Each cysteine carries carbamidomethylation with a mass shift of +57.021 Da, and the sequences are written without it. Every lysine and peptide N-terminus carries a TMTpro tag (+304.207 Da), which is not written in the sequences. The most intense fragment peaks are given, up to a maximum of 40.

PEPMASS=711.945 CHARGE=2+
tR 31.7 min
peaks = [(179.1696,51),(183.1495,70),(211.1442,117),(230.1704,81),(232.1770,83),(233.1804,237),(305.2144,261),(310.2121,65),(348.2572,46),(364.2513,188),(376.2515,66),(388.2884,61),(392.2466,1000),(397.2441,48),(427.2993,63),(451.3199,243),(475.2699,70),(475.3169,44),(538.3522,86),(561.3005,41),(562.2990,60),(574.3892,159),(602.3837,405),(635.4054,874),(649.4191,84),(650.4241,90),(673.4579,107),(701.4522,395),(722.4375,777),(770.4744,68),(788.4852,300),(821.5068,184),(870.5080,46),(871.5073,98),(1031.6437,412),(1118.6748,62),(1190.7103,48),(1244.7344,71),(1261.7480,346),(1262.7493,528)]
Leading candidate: SPLVSPSK (secure)
PTMs: only the fixed ones | Calculated monoisotopic mass: 1421.8739 Da | Bonds covered: 6 of 7 | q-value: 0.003 | Species: Homo sapiens | Precursor neutral mass: 1421.875 Da | Order taken from the database: P2-L3
Labelled peaks:
- 183.1495: internal-PL-CO
- 211.1442: internal-PL
- 305.2144: tag ion
- 310.2121: internal-PLV
- 364.2513: a1
- 392.2466: b1
- 397.2441: internal-PLVS
- 451.3199: y1
- 538.3522: y2
- 574.3892: a3
- 602.3837: b3
- 635.4054: y3
- 673.4579: a4
- 701.4522: b4
- 722.4375: y4
- 770.4744: b5-H2O
- 788.4852: b5
- 821.5068: y5
- 1031.6437: y7

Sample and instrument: Species: Homo sapiens. Recorded for this sample: material: cells; health: childhood B cell precursor acute lymphoblastic leukemia; extract: soluble protein after heat treatment; fraction: 56. The digest was prepared with trypsin. How were the spectra acquired? On Q Exactive HF, using HCD.